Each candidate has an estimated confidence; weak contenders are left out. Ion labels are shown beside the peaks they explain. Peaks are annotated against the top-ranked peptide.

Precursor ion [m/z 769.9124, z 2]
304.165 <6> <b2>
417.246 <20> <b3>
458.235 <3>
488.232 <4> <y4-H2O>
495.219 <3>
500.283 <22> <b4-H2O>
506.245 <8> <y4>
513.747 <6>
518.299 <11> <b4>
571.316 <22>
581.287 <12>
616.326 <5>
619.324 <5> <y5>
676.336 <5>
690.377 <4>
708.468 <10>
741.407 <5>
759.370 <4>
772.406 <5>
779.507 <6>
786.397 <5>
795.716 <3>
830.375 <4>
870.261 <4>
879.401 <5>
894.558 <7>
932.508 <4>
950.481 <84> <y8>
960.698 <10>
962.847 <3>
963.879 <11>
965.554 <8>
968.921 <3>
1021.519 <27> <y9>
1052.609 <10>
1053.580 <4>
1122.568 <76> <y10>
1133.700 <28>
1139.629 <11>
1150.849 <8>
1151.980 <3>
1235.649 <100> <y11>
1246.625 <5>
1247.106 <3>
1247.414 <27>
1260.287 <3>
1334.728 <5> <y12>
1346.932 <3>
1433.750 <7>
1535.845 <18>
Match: [Carbamidomethyl]-FVITAPYALETEK (85%) / none of these (15%)
Modified residues: carbamidomethylation on the N-terminus | Calculated mass: 1537.8028 Da | Error: +4.8 ppm | Explained intensity: 56% | Cleavages seen: 7 of 12 | Observed mass: 1537.810 Da | Residues the ladder does not order: P6-A8, E10-K13

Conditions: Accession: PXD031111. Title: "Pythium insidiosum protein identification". The sample was taken from Pythium sp. PV So7. The sample: strain: Pi-S; material: cell-free culture filtrate; medium: Sabouraud dextrose broth; time: 7 days; treatment: 37 °C (body temperature). The digesting enzyme was trypsin. Instrument: Bruker Daltonics micrOTOF series.